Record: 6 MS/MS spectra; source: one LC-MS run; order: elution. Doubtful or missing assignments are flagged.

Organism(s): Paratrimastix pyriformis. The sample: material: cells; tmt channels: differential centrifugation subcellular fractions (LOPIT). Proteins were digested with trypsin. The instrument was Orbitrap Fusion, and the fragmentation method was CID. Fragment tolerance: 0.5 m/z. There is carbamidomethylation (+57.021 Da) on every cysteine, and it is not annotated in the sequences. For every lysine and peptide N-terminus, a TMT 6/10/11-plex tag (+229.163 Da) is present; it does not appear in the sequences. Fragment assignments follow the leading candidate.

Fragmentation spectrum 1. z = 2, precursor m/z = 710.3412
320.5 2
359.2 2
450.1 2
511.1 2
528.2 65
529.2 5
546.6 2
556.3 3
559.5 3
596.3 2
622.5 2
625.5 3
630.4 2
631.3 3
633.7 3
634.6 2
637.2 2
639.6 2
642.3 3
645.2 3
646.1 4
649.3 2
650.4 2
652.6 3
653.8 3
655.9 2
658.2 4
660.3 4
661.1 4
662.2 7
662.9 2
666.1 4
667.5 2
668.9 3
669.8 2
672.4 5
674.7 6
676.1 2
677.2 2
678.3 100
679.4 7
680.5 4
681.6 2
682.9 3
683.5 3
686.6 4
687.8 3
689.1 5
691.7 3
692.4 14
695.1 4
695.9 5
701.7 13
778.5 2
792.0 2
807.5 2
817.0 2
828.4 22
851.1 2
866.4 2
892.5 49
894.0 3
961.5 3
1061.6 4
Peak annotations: 528.2: y4 | 1061.6: y9 | 559.5: b3 | 630.4: b4 | 892.5: b6 | 625.5: y5-H2O | 701.7: p-H2O 2+ | 529.2: y4 13C
Putative peptide: EAEAM(ox)DPQQR
Match confidence: likely, 80%

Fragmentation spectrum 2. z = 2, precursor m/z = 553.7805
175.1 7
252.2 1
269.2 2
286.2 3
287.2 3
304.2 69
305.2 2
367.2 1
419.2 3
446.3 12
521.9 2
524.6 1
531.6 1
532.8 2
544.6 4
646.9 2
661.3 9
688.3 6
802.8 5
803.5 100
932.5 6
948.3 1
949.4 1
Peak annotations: 175.1: y1 | 304.2: y2 | 419.2: y3 | 661.3: y5 | 446.3: b2 | 688.3: b4 | 803.5: b5 | 932.5: b6 | 286.2: y2-H2O | 287.2: y2-NH3 | 544.6: p-H2O 2+
Putative peptide: TDLEDER
Match confidence: near certain, 98%

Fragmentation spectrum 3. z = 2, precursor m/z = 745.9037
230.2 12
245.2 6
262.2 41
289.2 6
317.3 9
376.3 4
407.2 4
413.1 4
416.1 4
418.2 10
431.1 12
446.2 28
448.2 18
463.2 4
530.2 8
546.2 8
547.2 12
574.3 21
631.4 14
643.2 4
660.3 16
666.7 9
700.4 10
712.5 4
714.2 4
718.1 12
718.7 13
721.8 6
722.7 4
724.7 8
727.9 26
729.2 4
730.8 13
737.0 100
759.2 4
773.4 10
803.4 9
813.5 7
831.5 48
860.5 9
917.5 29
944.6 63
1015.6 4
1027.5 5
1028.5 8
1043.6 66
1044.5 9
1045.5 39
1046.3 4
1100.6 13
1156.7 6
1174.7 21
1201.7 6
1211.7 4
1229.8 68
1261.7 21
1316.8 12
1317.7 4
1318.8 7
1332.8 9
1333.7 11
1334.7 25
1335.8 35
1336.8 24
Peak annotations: 262.2: y2 | 448.2: y4 | 547.2: y5 | 660.3: y6 | 773.4: y7 | 860.5: y8 | 917.5: y9 | 1045.5: y10 | 1174.7: y11 | 317.3: b1 | 446.2: b2 | 574.3: b3 | 631.4: b4 | 718.1: b5 | 831.5: b6 | 944.6: b7 | 1043.6: b8 | 1100.6: b9 | 1229.8: b10 | 1316.8: b11 | 245.2: y2-NH3 | 530.2: y5-NH3 | 643.2: y6-NH3 | 1027.5: y10-H2O | 1028.5: y10-NH3 | 1156.7: y11-H2O | 700.4: b5-H2O | 813.5: b6-H2O | 1211.7: b10-H2O | 289.2: a1 | 418.2: a2 | 546.2: a3 | 1015.6: a8 | 1201.7: a10 | 431.1: y4-NH3 or y8 2+ | 737.0: p-H2O 2+ | 1044.5: b8 13C | 1317.7: b11 13C
Putative peptide: SEQGSILVGESR
Match confidence: near certain, 99%

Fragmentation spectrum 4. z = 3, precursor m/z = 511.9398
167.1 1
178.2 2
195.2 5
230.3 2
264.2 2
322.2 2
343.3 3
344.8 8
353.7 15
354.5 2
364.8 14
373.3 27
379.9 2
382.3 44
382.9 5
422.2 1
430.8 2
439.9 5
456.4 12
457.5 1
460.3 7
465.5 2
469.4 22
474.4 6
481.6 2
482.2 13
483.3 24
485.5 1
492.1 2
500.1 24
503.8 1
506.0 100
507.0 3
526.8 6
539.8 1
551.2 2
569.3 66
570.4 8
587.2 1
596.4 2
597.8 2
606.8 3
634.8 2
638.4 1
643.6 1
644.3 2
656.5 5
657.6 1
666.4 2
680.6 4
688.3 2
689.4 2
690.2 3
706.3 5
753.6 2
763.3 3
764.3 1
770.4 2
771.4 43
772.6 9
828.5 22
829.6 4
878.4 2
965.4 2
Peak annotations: 322.2: y2 | 482.2: y3 | 569.3: y4 | 706.3: y5 | 353.7: y5 2+ | 763.3: y6 | 382.3: y6 2+ | 878.4: y7 | 439.9: y7 2+ | 965.4: y8 | 596.4: y10 2+ | 343.3: b1 | 456.4: b2 | 656.5: b4 | 771.4: b5 | 828.5: b6 | 526.8: b8 2+ | 606.8: b9 2+ | 680.6: b10 2+ | 551.2: y4-H2O | 344.8: y5-H2O 2+ | 373.3: y6-H2O 2+ | 430.8: y7-H2O 2+ | 483.3: y8 2+ or b7 2+ | 506.0: p-H2O 3+ | 457.5: b2 13C | 570.4: y4 13C | 657.6: b4 13C | 764.3: y6 13C | 772.6: b5 13C | 829.6: b6 13C
Putative peptide: LLLSDGHSCFR
Match confidence: near certain, 99%

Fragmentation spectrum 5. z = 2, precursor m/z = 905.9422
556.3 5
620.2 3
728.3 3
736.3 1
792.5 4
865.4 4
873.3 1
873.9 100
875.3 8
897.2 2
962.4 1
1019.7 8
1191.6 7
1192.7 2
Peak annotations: 736.3: y5 | 1019.7: y8 | 1191.6: y10 | 620.2: b3 | 792.5: b5 | 962.4: b7 | 897.2: p-H2O 2+ | 1192.7: y10 13C
Putative peptide: M(ox)QDGDAVINWNFR
Match confidence: very likely, 90%

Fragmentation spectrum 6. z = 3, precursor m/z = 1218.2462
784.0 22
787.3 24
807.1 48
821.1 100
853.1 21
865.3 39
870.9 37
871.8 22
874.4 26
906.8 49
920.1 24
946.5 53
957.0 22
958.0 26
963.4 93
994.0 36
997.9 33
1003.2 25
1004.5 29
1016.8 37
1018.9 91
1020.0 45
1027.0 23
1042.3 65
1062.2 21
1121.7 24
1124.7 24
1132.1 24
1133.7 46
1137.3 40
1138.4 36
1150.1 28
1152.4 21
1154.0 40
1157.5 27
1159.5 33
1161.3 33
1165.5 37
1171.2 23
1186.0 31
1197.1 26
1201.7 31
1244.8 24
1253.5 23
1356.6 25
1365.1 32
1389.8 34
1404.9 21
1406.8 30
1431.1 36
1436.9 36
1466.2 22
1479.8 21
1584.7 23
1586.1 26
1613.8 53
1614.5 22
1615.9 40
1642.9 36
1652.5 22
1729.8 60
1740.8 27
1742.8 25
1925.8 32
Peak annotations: 1016.8: y8 | 1613.8: y14 | 865.3: y15 2+ | 957.0: y17 2+ | 1042.3: y19 2+ | 1740.8: b14 | 906.8: b15 2+ | 963.4: b16 2+ | 1132.1: b20-H2O 2+
Putative peptide: EFVDAQGANMDYAVAIDPSGELNANYFQAFR
Match confidence: toss-up, 60%